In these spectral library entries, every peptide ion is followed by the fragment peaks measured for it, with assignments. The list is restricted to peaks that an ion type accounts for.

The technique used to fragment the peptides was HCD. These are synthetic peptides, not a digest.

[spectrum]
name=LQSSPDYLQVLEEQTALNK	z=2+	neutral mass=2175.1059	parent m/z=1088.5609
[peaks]
147.11	8 y1
225.12	8 b2-NH3
242.15	62 b2
261.16	40 y2
329.18	20 b3
374.24	35 y3
398.20	43 b4-H2O
416.21	38 b4
445.28	19 y4
546.32	22 y5
628.29	16 b6
674.38	19 y6
773.35	9 b7-H2O
791.36	17 b7
803.43	30 y7
872.44	4 y15-NH3(2+)
880.96	50 y15(2+)
886.43	9 b8-H2O
887.42	7 b8-NH3
904.44	23 b8
924.48	23 y16(2+)
932.47	42 y8
959.48	6 y17-NH3(2+)
967.99	52 y17(2+)
1032.02	8 y18(2+)
1032.51	27 b9
1045.55	66 y9
1079.56	45 parent-H2O(2+)
1080.06	100 parent-NH3(2+)
1113.56	6 b10-H2O
1114.55	6 b10-H2O isotope
1131.57	30 b10
1144.62	34 y10
1244.65	13 b11
1255.65	5 y11-NH3
1272.68	40 y11
1373.69	8 b12
1385.76	24 y12
1548.84	9 y13
1760.91	39 y15
1847.95	6 y16
1915.97	4 b17
1916.95	5 y17-H2O
Estimated confidence: 0.99

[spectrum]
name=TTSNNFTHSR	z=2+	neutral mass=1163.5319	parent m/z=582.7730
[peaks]
175.11	22 a2
203.10	38 b2
262.15	17 y2
399.21	17 y3
438.21	9 y7(2+)
472.72	11 y8-H2O(2+)
481.73	79 y8(2+)
500.26	27 y4
523.24	11 y9-H2O(2+)
532.25	34 y9(2+)
573.77	83 parent-H2O(2+)
574.26	100 parent-NH3(2+)
647.33	20 y5
761.37	19 y6
875.41	22 y7
945.42	6 y8-NH3
962.44	50 y8
Estimated confidence: 0.99